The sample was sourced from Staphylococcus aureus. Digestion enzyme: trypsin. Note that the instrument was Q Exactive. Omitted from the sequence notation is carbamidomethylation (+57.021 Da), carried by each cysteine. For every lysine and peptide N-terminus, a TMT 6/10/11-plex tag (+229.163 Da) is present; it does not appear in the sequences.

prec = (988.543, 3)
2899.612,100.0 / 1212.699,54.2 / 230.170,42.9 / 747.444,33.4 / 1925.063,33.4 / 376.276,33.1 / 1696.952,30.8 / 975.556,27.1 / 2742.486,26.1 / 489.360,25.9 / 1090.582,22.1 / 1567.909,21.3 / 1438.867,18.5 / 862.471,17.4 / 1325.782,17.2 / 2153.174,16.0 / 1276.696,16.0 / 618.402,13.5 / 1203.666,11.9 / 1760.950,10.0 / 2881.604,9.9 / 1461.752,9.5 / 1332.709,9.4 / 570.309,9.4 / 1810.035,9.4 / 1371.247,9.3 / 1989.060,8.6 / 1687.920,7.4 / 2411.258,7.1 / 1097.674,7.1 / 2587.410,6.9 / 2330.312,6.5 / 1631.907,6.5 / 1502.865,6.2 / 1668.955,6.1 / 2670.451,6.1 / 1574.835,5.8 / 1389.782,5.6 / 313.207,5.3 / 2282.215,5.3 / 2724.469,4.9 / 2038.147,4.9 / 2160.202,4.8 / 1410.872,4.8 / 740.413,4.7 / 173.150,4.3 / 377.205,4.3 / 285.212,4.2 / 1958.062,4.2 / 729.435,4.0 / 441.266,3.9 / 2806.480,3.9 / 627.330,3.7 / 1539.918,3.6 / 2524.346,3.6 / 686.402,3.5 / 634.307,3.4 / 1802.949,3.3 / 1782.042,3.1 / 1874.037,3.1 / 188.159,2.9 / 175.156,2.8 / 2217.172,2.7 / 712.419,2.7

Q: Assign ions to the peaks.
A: 1212.699: b(8)-CH4SO | 230.170: intact tag | 747.444: y(4) | 1925.063: b(14)-CH4SO | 376.276: y(1) | 1696.952: b(12)-CH4SO | 975.556: y(6) | 489.360: y(2) | 1090.582: y(7) | 1567.909: b(11)-CH4SO | 1438.867: b(10)-CH4SO | 862.471: y(5) | 1325.782: b(9)-CH4SO | 2153.174: b(16)-CH4SO | 1276.696: b(8) | 618.402: y(3) | 1203.666: y(8) | 1760.950: b(12) | 1461.752: y(10) | 1332.709: y(9) | 570.309: b(4)-CH4SO | 1810.035: b(13)-CH4SO | 1989.060: b(14) | 1687.920: y(12) | 2411.258: b(18)-CH4SO | 1097.674: b(7)-CH4SO | 2587.410: y(19) | 2330.312: y(16) | 1631.907: b(11) | 1502.865: b(10) | 1574.835: y(11) | 1389.782: b(9) | 2282.215: b(17)-CH4SO | 2038.147: b(15)-CH4SO | 2160.202: y(14) | 740.413: b(6)-CH4SO | 377.205: b(1) | 729.435: y(4)-H2O | 441.266: b(3)-CH4SO | 627.330: b(5)-CH4SO | 2524.346: b(19)-CH4SO | 634.307: b(4) | 1802.949: y(13) | 1874.037: b(13) | 2217.172: b(16)

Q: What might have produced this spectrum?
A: M(+15.99)GAEGIKDLLEEIDLDEELK
Confidence in the match: 0.99

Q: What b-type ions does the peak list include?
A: b1, b4, b8, b9, b10, b11, b12, b13, b14 and b16.

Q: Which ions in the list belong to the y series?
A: y1, y2, y3, y4, y5, y6, y7, y8, y9, y10, y11, y12, y13, y14, y16 and y19.

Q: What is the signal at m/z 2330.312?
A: The ion y(16) accounts for m/z 2330.312: the last 16 residues (GIKDLLEEIDLDEELK), charge 1+.